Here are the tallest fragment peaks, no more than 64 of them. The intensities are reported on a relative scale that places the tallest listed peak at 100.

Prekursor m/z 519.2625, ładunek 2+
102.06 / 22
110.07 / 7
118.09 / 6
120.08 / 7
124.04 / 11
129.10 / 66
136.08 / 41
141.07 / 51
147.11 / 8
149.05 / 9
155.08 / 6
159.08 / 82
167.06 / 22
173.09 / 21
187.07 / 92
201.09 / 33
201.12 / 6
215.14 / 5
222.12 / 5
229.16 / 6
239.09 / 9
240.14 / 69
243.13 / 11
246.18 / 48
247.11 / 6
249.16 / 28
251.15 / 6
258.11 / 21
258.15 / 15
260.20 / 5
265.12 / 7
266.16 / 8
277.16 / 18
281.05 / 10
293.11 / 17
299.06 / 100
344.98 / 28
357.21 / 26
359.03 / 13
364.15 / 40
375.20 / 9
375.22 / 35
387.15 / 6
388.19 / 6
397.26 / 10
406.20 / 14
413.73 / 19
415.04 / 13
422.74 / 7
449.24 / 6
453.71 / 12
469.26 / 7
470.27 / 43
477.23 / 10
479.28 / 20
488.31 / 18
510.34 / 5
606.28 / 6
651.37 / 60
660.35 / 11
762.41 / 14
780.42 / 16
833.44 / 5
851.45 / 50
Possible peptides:
1) GEAEYIEKV, 99%
Modifications: none | Monoisotopic mass: 1036.5077 Da | Mass error: +2.7 ppm | Explained intensity: 44% | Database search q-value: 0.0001 | Measured neutral mass: 1036.510 Da | Residues the ladder does not order: G1-E2
Assignments: imm(E) at 102.06 | y1 at 118.09 | imm(Y) at 136.08 | a2 at 159.08 | b2 at 187.07 | y2-NH3 at 229.16 | y2 at 246.18 | b3 at 258.11 | y3-H2O at 357.21 | internal AEY at 364.15 | y3 at 375.22 | b4 at 387.15 | internal EYI-H2O at 388.19 | internal EYI at 406.20 | internal AEYI at 477.23 | y4 at 488.31 | y5 at 651.37 | y6-H2O at 762.41 | y6 at 780.42 | y7-H2O at 833.44 | y7 at 851.45

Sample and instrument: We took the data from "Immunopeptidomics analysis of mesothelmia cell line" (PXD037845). Sample: Homo sapiens. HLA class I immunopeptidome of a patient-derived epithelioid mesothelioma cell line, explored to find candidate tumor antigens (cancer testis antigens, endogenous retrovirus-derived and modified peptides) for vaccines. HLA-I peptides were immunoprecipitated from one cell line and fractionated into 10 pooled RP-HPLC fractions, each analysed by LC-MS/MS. Keep in mind that nobody digested this sample with a protease before measuring it. Instrument | Orbitrap Fusion.